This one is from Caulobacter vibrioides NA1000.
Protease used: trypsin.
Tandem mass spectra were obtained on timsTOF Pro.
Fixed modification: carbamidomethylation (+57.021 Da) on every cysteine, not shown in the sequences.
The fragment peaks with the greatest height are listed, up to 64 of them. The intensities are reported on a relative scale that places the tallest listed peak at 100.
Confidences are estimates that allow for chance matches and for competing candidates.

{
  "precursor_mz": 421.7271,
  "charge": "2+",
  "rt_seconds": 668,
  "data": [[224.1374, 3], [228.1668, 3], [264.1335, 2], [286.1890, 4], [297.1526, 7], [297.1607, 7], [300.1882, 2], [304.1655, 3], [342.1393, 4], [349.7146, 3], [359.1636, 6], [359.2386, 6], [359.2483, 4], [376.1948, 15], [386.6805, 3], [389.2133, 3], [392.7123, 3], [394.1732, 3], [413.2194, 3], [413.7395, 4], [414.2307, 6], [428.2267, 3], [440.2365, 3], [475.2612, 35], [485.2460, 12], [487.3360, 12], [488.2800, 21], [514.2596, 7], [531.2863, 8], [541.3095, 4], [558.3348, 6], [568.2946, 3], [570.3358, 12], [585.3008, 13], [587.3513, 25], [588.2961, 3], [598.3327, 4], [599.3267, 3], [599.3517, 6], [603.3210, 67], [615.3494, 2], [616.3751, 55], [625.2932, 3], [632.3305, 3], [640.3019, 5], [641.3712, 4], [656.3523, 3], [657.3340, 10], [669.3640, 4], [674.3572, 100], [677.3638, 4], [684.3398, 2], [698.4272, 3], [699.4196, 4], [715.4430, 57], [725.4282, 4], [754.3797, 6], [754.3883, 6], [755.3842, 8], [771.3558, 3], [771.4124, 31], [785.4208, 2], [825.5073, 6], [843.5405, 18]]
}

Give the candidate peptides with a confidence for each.
APAQVNSR, near certain, 99%

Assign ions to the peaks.
m/z 376.1948: y3
m/z 475.2612: y4
m/z 603.3210: y5
m/z 674.3572: y6
m/z 771.4124: y7
m/z 359.1636: y3-NH3
m/z 656.3523: y6-H2O
m/z 657.3340: y6-NH3
m/z 754.3883: y7-NH3
m/z 413.2194: precursor-NH3(2+)

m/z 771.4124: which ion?
The ion at m/z 771.4124 is y7, corresponding to the last 7 residues (PAQVNSR), charge 1+.

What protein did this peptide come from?
Cell division coordinator CpoB (ybgF, A0A0H3CBB8), residues 266 to 273.